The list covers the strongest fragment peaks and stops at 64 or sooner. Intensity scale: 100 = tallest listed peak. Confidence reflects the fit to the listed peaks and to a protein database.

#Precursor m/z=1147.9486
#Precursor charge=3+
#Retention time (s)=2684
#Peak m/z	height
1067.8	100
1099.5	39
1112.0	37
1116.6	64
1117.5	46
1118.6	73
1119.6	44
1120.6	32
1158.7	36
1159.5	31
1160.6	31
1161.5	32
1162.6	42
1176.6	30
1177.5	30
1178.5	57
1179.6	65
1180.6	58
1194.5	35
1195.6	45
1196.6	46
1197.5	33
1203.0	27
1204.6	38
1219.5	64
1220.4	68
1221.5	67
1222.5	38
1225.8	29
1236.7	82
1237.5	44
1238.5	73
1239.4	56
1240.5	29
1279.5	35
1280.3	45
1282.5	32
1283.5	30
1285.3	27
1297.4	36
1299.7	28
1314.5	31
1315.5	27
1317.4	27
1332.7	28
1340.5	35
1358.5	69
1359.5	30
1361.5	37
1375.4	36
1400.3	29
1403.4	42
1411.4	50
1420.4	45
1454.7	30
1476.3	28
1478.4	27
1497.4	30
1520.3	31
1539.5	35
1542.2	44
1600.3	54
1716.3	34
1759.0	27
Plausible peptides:
1) GLAPPVSVALEGQSQQAVTVTSLADVAVVHLNDR - toss-up
Neutral mass: 3440.824 Da
Marked peaks:
  1112.0 y21 2+
  1176.6 y22 2+
  1204.6 y23 2+
  1361.5 y26 2+
  1219.5 b13

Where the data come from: Conditions of this sample: organism: Microcoleus autumnalis (Phormidium autumnale); material: cell envelope. The peptides result from digestion with trypsin. Fragment spectra were generated by CID and measured on LTQ Orbitrap Elite. Fragment masses are of low resolution, good to about 0.5 m/z.